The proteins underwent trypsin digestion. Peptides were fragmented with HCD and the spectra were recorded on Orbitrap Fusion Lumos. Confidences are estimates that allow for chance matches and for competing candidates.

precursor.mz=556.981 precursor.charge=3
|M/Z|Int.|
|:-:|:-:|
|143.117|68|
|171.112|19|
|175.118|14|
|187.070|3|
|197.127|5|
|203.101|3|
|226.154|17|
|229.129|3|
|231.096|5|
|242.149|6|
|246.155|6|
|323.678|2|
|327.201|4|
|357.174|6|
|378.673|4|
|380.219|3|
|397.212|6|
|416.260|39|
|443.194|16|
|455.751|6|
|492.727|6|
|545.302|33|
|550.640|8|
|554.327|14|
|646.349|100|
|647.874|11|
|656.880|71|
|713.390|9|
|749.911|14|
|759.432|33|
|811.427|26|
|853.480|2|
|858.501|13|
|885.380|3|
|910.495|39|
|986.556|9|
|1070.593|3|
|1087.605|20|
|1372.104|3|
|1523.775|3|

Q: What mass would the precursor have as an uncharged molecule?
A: Result 1667.921 Da; calc: (m/z − 1.00728) × 3.

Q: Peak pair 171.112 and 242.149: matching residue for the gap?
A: The gap is 71.037, which matches alanine (A), residue mass 71.037.

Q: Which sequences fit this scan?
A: GIADPKTQVITEGIAR
Conf.: 99%

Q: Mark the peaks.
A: [(143.117, "a2"), (171.112, "b2"), (175.118, "y1"), (187.070, "internal AD"), (203.101, "internal TE-CO"), (226.154, "internal PK"), (229.129, "y2-NH3"), (231.096, "internal TE"), (242.149, "b3"), (246.155, "y2"), (323.678, "y6²⁺"), (327.201, "internal PKT"), (357.174, "b4"), (380.219, "y7²⁺"), (397.212, "b8-H2O²⁺"), (416.260, "y4"), (455.751, "b9²⁺"), (545.302, "y5"), (554.327, "internal PKTQV"), (646.349, "y6"), (647.874, "y12-H2O²⁺"), (656.880, "y12²⁺"), (749.911, "y14²⁺"), (759.432, "y7"), (811.427, "b8"), (858.501, "y8"), (910.495, "b9"), (986.556, "y9"), (1087.605, "y10")]

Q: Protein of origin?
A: Monooxygenase (MSMEG_1030, A0QR91), residues 303 to 318 (shared; other genes: 1).

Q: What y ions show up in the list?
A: y1, y2, y4, y5, y6, y7, y8, y9, y10, y12 and y14.

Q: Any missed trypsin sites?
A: 1 skipped, after K6.

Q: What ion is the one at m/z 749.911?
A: Identity of m/z 749.911: y14²⁺ - the last 14 residues (ADPKTQVITEGIAR), charge 2+.